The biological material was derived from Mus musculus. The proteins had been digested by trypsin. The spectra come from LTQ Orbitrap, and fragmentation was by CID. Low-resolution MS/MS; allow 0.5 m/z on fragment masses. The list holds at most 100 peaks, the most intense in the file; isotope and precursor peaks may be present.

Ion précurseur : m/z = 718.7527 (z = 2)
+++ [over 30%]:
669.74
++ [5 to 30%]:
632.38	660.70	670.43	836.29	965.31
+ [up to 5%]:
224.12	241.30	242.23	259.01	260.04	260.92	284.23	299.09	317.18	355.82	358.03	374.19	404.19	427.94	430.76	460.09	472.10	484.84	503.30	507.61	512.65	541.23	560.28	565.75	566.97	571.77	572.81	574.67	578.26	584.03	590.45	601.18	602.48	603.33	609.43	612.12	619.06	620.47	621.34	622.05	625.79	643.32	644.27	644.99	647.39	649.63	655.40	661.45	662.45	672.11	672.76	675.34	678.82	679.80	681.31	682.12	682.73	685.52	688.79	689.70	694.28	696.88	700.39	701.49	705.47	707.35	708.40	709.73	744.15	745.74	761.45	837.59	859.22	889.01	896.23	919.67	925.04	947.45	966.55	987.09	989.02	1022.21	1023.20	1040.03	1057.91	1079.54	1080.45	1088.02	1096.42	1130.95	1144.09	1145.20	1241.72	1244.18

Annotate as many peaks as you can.
472.10 is y5, 601.18 is y6, 707.35 is b8, 836.29 is b9, 965.31 is b10, 374.19 is y5-H3PO4, 574.67 is b13-H3PO4++, 669.74 is precursor-H3PO4++, 709.73 is precursor-H2O++, 708.40 is b8 13C

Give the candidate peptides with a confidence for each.
GHPSAGAEEEGGS(ph)DG
Probability correct: 99%

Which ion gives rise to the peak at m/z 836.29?
It is b9 at m/z 836.29: the first 9 residues (GHPSAGAEE), charge 1+.